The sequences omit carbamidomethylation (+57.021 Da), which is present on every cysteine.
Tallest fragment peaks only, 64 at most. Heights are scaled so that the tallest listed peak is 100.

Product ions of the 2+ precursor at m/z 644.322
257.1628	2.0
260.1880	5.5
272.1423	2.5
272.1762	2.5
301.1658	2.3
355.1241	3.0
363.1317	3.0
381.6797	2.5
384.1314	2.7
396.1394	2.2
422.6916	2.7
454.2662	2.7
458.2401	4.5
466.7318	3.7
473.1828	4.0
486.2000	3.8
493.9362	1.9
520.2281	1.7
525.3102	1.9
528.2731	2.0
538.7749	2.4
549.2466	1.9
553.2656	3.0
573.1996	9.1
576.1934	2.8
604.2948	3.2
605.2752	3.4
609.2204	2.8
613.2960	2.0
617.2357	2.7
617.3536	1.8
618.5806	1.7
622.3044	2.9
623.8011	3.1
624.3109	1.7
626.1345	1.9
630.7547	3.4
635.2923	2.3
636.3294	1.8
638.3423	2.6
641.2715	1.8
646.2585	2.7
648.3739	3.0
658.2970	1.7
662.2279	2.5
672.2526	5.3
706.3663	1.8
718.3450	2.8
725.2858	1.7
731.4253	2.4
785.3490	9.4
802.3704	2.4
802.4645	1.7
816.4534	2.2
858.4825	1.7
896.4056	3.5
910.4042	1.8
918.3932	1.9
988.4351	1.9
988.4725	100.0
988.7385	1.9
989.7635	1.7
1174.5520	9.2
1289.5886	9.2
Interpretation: LWPADCEVIGK [60%] or something unlisted [40%]
Precursor neutral mass: 1286.629 Da
Annotated peaks: 272.1762 -> a2+, 573.1996 -> int(PADCE), 802.3704 -> y7-H2O+, 988.4725 -> y9+, 1174.5520 -> y10+

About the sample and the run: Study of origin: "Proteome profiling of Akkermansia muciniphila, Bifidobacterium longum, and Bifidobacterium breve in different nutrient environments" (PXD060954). The origin of the sample is Akkermansia muciniphila ATCC BAA-835. Recorded for this sample: strain: ATCC BAA-835; treatment: monoculture; medium: BHI base medium; material: cell pellet; time: 24 h. The enzyme used for digestion was trypsin. The peptides were measured on timsTOF Pro.